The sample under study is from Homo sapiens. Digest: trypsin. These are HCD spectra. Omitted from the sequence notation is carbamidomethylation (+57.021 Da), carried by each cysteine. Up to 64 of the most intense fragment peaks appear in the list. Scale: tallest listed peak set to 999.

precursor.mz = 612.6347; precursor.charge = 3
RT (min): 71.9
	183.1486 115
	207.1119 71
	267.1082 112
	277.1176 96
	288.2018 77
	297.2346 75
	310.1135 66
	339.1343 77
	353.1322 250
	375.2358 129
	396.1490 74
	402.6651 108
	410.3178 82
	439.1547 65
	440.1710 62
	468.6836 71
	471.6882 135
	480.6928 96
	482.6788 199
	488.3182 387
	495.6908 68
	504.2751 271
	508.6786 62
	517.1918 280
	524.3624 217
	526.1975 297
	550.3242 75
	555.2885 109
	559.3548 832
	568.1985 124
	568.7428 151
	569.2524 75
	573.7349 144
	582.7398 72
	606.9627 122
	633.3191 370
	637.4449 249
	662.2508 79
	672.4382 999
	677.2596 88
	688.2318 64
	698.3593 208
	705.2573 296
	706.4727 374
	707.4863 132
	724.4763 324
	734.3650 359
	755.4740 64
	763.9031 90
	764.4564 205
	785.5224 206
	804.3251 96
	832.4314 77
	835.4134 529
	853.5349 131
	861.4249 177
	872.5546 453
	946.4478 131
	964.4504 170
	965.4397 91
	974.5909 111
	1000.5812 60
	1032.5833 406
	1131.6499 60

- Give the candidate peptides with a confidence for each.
  [+43.0058]-EHEEHVCSILASLLR [probable]

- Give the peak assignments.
  y2 = 288.2018 | y4 = 488.3182 | y5 = 559.3548 | y6 = 672.4382 | y7 = 785.5224 | y8 = 872.5546 | y9 = 1032.5833 | y10 = 1131.6499 | y13 2+ = 763.9031 | y14 2+ = 832.4314 | y14 3+ = 555.2885 | b2 = 310.1135 | b3 = 439.1547 | b4 = 568.1985 | b5 = 705.2573 | b5 2+ = 353.1322 | b6 = 804.3251 | b6 2+ = 402.6651 | b7 2+ = 482.6788 | b8 2+ = 526.1975 | b9 2+ = 582.7398 | b8-H2O 2+ = 517.1918 | b9-H2O 2+ = 573.7349 | a5 = 677.2596 | prec-NH3 3+ = 606.9627 | HE internal = 267.1082 | HEE internal = 396.1490